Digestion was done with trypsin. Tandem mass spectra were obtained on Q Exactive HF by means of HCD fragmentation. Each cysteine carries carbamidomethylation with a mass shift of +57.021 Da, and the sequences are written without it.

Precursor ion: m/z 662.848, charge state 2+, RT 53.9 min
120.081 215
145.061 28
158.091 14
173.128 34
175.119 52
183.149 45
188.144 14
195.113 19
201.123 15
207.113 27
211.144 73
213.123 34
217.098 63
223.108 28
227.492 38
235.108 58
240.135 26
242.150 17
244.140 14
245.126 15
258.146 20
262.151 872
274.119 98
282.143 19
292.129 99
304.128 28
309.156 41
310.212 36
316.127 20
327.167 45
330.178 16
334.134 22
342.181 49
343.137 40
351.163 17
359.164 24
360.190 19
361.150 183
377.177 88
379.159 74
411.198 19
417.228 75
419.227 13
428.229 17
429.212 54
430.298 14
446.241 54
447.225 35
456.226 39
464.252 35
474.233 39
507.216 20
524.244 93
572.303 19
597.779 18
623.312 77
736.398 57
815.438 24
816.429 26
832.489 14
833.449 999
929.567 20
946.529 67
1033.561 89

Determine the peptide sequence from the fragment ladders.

Precursor: m/z 662.848; charge: 2+; neutral mass: 1323.681 Da.

Beginning at water plus a proton (19.018), read the y ions from the C-terminus:
y1 175.119: +156.101 = R
y2 262.151: +87.032 = S
y3 377.177: +115.026 = perhaps D
y4 524.244: +147.067 = F
y5 623.312: +99.068 = V
y6 736.398: +113.086 = L/I
y7 833.449: +97.051 = P
y8 946.529: +113.080 = L/I
y9 1033.561: +87.032 = S
End of the y ladder to MH+: 291.13 = a gap that fits Q + Y (order open)

Take a proton (1.007) as the start and read the b series from the N-terminus:
b2 145.061: +144.054 = a gap that fits G + S (order open)
b3 292.129: +147.068 = F
b4 379.159: +87.030 = S

What the steps support is <gap 144.054>FSLPLVF<gap 115.026>SR; they leave the rest open. Each L may be isoleucine.

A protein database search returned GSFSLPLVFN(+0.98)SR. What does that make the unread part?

Gap 144.054 -> GS (144.053)
Gap 115.026 -> N(+0.98) (115.027)
The peptide's calculated mass is 1323.682 Da.

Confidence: 99%
Peaks accounted for:
imm. F 120.081
b2 145.061
y1-NH3 158.091
internal-SL-CO 173.128
y1 175.119
internal-LP-CO 183.149
internal-SL 201.123
internal-SF-CO 207.113
internal-LP 211.144
internal-SF-H2O 217.098
internal-SF 235.108
y2-H2O 244.140
y2-NH3 245.126
y2 262.151
b3-H2O 274.119
b3 292.129
internal-PLV 310.212
a4 351.163
y3-H2O 359.164
y6-NH3^2+ 360.190
b4-H2O 361.150
y3 377.177
b4 379.159
y7^2+ 417.228
b5-H2O 474.233
y4-NH3 507.216
y4 524.244
internal-PLVFN(+0.98) 572.303
y5 623.312
y6 736.398
y7-H2O 815.438
y7-NH3 816.429
y7 833.449
y8 946.529
y9 1033.561